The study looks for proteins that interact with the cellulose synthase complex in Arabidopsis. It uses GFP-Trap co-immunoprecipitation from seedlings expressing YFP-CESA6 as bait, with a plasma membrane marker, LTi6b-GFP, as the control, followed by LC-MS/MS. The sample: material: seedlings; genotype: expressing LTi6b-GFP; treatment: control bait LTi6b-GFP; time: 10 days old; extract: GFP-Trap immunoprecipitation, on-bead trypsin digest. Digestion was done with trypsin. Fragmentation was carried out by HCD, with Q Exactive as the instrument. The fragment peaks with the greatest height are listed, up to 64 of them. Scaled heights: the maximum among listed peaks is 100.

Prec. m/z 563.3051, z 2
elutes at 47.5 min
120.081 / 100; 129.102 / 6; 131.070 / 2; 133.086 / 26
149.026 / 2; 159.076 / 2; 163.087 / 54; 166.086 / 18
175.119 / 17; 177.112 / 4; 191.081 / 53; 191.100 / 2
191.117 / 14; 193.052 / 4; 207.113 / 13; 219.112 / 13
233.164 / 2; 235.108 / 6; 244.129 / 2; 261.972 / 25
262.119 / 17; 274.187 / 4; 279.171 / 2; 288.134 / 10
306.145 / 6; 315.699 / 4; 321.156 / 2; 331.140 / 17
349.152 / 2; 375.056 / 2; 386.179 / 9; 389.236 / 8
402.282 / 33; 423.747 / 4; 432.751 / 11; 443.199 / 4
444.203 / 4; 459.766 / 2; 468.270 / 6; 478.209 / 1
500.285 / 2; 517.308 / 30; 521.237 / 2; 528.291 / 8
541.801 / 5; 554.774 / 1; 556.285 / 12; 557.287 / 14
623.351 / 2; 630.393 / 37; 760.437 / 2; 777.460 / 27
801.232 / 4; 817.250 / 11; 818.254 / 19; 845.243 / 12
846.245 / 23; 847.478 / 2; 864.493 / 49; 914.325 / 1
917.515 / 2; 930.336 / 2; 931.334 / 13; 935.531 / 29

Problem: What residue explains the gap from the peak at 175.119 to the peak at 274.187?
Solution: For a gap of 99.068, the match is valine (V), with residue mass 99.068.

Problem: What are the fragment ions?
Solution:
- 120.081: imm(F)
- 163.087: a1
- 191.081: b1
- 864.493: y7
- 630.393: y5
- 402.282: y3
- 517.308: y4
- 935.531: y8
- 777.460: y6
- 175.119: y1
- 331.140: b3-H2O
- 262.119: b2
- 207.113: internal SF-CO
- 432.751: y7²⁺
- 288.134: internal ASF-H2O
- 389.236: y6²⁺
- 468.270: y8²⁺
- 235.108: internal SF
- 306.145: internal ASF
- 423.747: y7-H2O²⁺
- 274.187: y2
- 315.699: y5²⁺
- 500.285: y4-NH3
- 917.515: y8-H2O
- 760.437: y6-NH3
- 159.076: internal AS
- 244.129: internal DK
- 321.156: a3
- 349.152: b3
- 478.209: b4-H2O

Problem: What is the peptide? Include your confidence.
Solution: [Carbamyl]-FASFIDKVR (85%); something unlisted (15%)

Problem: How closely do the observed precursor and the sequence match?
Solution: The expected m/z is 563.3062, making the error -1.9 ppm.

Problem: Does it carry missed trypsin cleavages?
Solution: Missed after K7; count 1.

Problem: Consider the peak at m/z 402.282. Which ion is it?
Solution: Peak at m/z 402.282, assigned y3: the last 3 residues (KVR), charge 1+.